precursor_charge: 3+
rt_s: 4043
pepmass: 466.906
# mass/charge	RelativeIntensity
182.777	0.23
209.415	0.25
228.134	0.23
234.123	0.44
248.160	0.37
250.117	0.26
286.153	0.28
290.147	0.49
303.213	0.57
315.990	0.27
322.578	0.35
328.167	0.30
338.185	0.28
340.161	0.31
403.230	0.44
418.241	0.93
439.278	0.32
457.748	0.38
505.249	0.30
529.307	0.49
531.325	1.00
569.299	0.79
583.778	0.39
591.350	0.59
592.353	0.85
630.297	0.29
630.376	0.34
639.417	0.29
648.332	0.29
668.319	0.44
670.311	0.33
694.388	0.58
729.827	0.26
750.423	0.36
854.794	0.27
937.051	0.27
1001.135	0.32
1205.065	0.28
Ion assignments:
303.213	y2
418.241	y3
531.325	y4
694.388	y5
505.249	y8^2
569.299	y9^2
234.123	a2
Leading candidate: NFKADEYIDRK
Conf.: 99%
Modified residues: none; Formula: C62H95N17O20; Calculated monoisotopic mass: 1397.6939 Da; Share of listed intensity explained: 30%; Order not fixed by the main ion series: N1-F2, A4-E6, R10-K11

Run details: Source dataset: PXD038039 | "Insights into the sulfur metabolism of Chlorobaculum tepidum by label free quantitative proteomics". Species: Chlorobaculum tepidum TLS. Conditions of this sample: material: whole cell lysate; time: 40 hours post incubation. Protease used: trypsin. Method used for fragmentation: HCD.